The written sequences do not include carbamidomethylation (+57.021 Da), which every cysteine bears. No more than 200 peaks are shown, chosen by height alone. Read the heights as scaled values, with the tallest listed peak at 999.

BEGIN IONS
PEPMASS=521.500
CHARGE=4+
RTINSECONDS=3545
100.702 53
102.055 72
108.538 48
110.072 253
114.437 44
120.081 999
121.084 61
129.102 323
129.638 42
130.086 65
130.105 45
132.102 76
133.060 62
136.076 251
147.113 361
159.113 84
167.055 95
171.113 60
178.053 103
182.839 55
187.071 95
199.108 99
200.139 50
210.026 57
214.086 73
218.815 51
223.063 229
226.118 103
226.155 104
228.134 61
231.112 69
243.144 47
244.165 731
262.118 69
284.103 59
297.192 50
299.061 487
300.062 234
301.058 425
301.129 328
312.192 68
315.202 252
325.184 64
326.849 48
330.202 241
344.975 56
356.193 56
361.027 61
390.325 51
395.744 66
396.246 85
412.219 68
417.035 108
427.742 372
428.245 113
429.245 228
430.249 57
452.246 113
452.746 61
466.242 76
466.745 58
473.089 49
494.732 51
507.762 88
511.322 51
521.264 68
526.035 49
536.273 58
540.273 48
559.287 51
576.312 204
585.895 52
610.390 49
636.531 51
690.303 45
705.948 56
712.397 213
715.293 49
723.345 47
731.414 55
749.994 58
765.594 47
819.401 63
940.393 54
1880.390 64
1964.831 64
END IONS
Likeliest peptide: YHKQNLFM[+15.9949]GEDQFNAPK
P(correct): 0.99
Close rivals: none in contention
Modifications: oxidation on M8
Calculated monoisotopic mass: 2081.9629 Da
Bonds covered: 9 of 16
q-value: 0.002
Protein: Pantetheinase (VNN1, F6Z129)
Location: 177-193
Organism: Equus caballus
Measured neutral mass: 2081.971 Da
Residues whose order the peaks leave open: Y1-H2, K3-F7, M8-E10
Ion assignments: [(147.113, "y1"), (244.165, "y2"), (315.202, "y3"), (429.245, "y4"), (576.312, "y5"), (819.401, "y7"), (301.129, "b2"), (466.242, "b7^2"), (690.303, "b11^2"), (129.102, "y1-H2O"), (130.086, "y1-NH3"), (226.155, "y2-H2O"), (297.192, "y3-H2O"), (412.219, "y4-NH3"), (559.287, "y5-NH3"), (187.071, "int. GE"), (200.139, "int. NL-CO"), (228.134, "int. NL"), (262.118, "int. FN"), (356.193, "int. QNL"), (102.055, "E immonium"), (110.072, "H immonium"), (120.081, "F immonium"), (136.076, "Y immonium"), (121.084, "F immonium+i"), (130.105, "y1-H2O+i"), (430.249, "y4+i"), (466.745, "b7^2+i")]

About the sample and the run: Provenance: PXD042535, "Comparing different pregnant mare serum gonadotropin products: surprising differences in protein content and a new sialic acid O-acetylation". The specimen is from Equus caballus. Sample conditions: material: pregnant mare serum gonadotropin product; product: company D. Digest: trypsin. Data acquired on Q Exactive.